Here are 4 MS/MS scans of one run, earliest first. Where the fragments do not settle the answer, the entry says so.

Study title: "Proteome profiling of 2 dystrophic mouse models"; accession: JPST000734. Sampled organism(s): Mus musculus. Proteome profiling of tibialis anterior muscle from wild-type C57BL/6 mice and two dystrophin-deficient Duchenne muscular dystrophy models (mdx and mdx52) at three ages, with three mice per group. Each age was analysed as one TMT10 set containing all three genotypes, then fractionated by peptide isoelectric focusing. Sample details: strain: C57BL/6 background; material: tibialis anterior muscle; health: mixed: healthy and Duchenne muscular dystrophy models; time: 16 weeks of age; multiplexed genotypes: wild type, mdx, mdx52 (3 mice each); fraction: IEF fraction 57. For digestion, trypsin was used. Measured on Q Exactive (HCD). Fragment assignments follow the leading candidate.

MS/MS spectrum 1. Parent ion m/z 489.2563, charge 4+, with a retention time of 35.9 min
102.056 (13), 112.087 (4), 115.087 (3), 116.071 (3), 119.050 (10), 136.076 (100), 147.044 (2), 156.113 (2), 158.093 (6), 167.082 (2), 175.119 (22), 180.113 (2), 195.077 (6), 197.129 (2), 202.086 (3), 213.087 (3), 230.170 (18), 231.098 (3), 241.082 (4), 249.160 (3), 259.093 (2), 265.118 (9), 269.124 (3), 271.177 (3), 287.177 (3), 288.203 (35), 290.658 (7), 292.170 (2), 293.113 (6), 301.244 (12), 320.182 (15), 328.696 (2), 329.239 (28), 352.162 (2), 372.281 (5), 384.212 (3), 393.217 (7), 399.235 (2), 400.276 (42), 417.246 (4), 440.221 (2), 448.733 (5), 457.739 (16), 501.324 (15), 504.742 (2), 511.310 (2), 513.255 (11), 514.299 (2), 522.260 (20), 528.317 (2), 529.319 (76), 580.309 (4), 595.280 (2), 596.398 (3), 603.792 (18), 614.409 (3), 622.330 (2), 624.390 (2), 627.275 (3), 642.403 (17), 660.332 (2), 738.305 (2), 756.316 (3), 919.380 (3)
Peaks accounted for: nothing assigned
Peptide call: no confident match

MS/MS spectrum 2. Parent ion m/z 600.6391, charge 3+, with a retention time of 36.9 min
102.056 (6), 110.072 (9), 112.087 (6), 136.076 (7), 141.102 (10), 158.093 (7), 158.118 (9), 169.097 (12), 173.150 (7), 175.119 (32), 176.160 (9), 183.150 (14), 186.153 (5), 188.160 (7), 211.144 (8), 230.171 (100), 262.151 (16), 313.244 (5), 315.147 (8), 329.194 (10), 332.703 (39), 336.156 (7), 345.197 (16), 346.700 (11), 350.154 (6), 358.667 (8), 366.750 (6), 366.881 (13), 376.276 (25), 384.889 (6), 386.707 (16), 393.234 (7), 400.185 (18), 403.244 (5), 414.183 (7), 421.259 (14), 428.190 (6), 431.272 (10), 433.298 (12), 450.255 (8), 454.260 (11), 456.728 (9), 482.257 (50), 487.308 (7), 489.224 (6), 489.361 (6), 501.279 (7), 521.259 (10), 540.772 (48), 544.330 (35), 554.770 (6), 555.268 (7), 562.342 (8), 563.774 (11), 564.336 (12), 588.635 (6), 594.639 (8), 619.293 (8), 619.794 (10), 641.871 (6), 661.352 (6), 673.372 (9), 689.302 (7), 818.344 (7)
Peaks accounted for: y(1) +R (175.119), b(1) +(+229.16)-D (345.197), b(2) +H (482.257), b(4) 2+ +PL (346.700), b(5) 2+ +L (403.244), y(1)-NH3 (158.093), y(4)-CH4SO (489.224), y(6)-CH4SO (689.302), y(7)-CH4SO (818.344), a(2) (454.260), p-H2O 3+ (594.639), imm E (102.056), imm H (110.072), imm R-NH3 (112.087), cleaved tag (230.171)
Peptide call: (+229.16)-DHPLLLEAEAC(+57.02)M(+15.99)R (tentative)

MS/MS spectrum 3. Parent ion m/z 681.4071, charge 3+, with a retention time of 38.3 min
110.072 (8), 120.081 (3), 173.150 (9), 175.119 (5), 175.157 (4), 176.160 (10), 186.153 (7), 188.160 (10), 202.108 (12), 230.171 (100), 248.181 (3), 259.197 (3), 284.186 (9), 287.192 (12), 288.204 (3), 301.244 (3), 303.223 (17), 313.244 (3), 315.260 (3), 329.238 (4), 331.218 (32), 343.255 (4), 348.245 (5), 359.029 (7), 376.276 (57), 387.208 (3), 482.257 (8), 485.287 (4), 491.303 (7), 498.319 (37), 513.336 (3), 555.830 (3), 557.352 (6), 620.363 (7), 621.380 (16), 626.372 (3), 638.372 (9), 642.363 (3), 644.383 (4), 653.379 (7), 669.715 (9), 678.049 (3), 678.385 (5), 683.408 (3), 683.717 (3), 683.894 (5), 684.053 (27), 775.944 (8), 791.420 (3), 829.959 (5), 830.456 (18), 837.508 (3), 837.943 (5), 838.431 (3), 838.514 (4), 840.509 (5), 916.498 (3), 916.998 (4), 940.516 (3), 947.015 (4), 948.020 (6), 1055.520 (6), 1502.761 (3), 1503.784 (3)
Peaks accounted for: nothing assigned
Peptide call: no confident match

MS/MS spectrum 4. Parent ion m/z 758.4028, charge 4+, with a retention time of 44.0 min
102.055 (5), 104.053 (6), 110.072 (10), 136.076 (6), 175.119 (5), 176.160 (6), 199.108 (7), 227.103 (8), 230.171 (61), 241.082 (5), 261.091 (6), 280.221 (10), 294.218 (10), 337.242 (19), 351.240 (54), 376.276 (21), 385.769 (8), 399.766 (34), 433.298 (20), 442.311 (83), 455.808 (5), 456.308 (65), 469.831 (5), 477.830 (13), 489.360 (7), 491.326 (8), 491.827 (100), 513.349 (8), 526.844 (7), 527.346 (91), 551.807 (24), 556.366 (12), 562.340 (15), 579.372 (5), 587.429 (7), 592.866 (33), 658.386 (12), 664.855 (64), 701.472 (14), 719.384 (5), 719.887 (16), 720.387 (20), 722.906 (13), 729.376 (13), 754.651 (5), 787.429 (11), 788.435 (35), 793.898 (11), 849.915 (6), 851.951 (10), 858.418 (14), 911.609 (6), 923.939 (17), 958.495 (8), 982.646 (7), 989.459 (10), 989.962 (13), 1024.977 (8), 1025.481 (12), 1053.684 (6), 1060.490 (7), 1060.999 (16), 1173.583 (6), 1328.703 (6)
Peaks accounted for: y(1) +K(+229.16) (376.276), y(2) +G (433.298), y(3) +E (562.340), y(5) +PE (788.435), y(8) 2+ +SAR (551.807), y(10) +PE (1328.703), y(10) 2+ (664.855), y(11) 2+ +E (729.376), y(12) 2+ +E (793.898), y(13) 2+ +E (858.418), y(14) 2+ +M (923.939), y(15) 2+ +M (989.459), y(16) 2+ +A (1024.977), y(17) 2+ +A (1060.490), b(1) +(+229.16)-K(+229.16) (587.429), b(1) 2+ (294.218), b(2) +N (701.472), b(2) 2+ (351.240), b(3) 2+ +P (399.766), b(4) +L (911.609), b(4) 2+ (456.308), b(5) +A (982.646), b(5) 2+ (491.827), b(6) +A (1053.684), b(6) 2+ (527.346), b(7) 2+ +M (592.866), b(8) 2+ +M (658.386), b(9) 2+ +E (722.906), b(10) 2+ +E (787.429), b(11) 2+ +E (851.951), internal EP-CO (199.108), internal EP (227.103), internal ME (261.091), imm E (102.055), imm M (104.053), cleaved tag (230.171), y(15) 2+ 13C (989.962), y(16) 2+ 13C (1025.481), y(17) 2+ 13C (1060.999)
Peptide call: (+229.16)-K(+229.16)NPLAAMMEEEPESARPEEGK(+229.16) (confident)
Mods: a TMT 6/10/11-plex tag on the N-terminus, a TMT 6/10/11-plex tag on K1 and a TMT 6/10/11-plex tag on K21
Elemental formula: C121[13C]12H219N30[15N]3O42S2
Intensity explained: 75%
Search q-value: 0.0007
Protein's organism: Mus musculus